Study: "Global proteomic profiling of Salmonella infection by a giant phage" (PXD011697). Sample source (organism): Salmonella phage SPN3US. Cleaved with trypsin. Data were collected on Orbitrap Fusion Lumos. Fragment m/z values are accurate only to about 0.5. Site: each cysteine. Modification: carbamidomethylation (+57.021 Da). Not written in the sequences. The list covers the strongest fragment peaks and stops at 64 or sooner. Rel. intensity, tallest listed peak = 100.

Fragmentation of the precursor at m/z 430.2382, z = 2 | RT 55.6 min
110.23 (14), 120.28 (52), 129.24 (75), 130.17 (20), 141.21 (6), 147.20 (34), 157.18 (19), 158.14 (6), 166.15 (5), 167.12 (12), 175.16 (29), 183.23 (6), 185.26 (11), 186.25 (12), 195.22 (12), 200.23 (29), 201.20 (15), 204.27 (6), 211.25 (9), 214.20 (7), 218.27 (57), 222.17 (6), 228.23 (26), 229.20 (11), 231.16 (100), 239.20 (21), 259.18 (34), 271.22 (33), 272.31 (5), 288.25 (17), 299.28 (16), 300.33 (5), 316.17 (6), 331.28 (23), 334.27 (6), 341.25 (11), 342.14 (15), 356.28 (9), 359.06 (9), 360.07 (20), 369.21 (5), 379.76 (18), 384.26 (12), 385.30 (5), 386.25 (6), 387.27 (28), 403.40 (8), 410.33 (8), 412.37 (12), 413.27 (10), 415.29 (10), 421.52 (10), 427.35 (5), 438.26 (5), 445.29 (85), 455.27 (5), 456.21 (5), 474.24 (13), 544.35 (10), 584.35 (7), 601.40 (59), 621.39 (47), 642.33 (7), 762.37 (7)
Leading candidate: [Glu->pyro-Glu]-EFGVNLAK
Assignment confidence: 75%
Close rivals: other - 25%
Peak assignments:
  120.28 imm F
  129.24 y1-H2O
  147.20 y1
  200.23 y2-H2O
  218.27 y2
  231.16 a2
  259.18 b2
  288.25 a3
  316.17 b3
  331.28 y3
  387.27 a4
  415.29 b4
  421.52 p-H2O 2+
  427.35 y4-H2O
  445.29 y4
  544.35 y5
  584.35 y6-NH3
  601.40 y6
  642.33 b6